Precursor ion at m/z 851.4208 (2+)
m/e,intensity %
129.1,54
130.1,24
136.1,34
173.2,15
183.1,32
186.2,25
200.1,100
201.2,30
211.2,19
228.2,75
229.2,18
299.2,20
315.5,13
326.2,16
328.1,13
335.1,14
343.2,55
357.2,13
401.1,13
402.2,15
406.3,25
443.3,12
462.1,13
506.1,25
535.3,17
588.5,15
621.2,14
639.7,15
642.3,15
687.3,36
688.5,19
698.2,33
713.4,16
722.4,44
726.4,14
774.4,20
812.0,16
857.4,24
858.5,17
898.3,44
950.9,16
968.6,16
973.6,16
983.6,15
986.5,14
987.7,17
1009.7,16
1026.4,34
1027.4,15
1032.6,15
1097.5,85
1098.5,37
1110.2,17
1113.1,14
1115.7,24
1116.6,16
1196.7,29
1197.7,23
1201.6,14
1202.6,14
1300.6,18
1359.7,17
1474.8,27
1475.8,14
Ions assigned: y1-H2O (129.1), Imm-Y (136.1), a2 (200.1), b2-NH3 (211.2), b2 (228.2), b3-NH3 (326.2), y3 (335.1), b3 (343.2), y4 (406.3), b4 (506.1), y5 (535.3), y6 (698.2), y8 (898.3), b9-H2O (986.5), y9 (1026.4), y9 M+1 (1027.4), y10 (1097.5), y10 M+1 (1098.5), y11 (1196.7), y11 M+1 (1197.7), y12 (1359.7), y13 (1474.8), y13 M+1 (1475.8)
Top candidate: NIDYVAQSIYEASTK
Estimated confidence: 50%
Could also be: NLDYVAQSIYEASTK [50%]
Precursor neutral mass: 1700.827 Da

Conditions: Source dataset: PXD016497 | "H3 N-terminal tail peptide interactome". The sample was prepared from Xenopus laevis. Conditions of this sample: material: egg extract; extract: biotinylated H3.3 N-terminal tail peptide pull-down, streptavidin beads. Enzyme used for proteolysis: trypsin. MS/MS on Orbitrap Fusion, fragmentation by HCD. MS2 resolution: low (0.5 m/z tolerance).